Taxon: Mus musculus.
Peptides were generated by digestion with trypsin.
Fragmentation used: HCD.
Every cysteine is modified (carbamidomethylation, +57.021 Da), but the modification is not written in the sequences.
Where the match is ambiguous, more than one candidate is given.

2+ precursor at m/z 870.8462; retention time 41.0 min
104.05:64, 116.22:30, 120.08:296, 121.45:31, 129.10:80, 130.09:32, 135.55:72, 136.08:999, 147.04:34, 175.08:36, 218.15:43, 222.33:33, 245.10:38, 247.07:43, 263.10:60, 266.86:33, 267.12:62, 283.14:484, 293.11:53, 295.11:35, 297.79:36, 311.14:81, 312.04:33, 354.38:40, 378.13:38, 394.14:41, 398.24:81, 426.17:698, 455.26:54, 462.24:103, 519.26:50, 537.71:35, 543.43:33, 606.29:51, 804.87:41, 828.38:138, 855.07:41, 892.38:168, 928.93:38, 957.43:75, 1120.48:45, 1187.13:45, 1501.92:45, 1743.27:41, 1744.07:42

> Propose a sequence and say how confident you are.
#1 YFDMYEGDNSGPM[+15.9949]AK | 0.99

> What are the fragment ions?
y2 at 218.15; y4 at 462.24; y5 at 519.26; y6 at 606.29; y9 at 892.38; b2 at 311.14; b3 at 426.17; y1-H2O at 129.10; y1-NH3 at 130.09; y4-CH4SO at 398.24; y5-CH4SO at 455.26; y9-CH4SO at 828.38; y10-CH4SO at 957.43; a2 at 283.14; PM[+15.9949] internal at 245.10; DM internal at 247.07; FD internal at 263.10; MY-CO internal at 267.12; YE internal at 293.11; MY internal at 295.11; FDM internal at 394.14; Imm-M at 104.05; Imm-F at 120.08; Imm-Y at 136.08